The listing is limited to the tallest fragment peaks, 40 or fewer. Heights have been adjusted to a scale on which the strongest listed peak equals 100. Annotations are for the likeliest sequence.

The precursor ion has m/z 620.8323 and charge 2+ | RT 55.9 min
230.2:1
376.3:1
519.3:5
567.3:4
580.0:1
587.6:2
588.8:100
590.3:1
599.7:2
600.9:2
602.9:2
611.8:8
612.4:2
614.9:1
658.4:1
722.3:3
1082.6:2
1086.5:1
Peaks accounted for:
y4	722.3
b3	519.3
precursor-H2O++	611.8
Ranking:
* [TMT6plex]-SSDQM[Oxidation]AK[TMT6plex]	40%
Observed mass: 1239.650 Da

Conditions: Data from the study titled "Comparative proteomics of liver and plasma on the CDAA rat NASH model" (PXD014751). Taxon: Rattus norvegicus. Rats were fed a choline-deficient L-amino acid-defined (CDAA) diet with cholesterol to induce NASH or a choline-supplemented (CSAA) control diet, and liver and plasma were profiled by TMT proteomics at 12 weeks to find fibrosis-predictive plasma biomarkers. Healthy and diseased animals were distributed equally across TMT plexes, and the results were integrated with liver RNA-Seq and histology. Conditions of this sample: strain: Han Wistar (RjHan:WI); time: 12 weeks on diet; diet: CDAA and CSAA animals mixed in one TMT plex. Proteins were proteolysed with trypsin. Measured on Orbitrap Fusion Lumos (CID). Fragment tolerance: 0.5 m/z.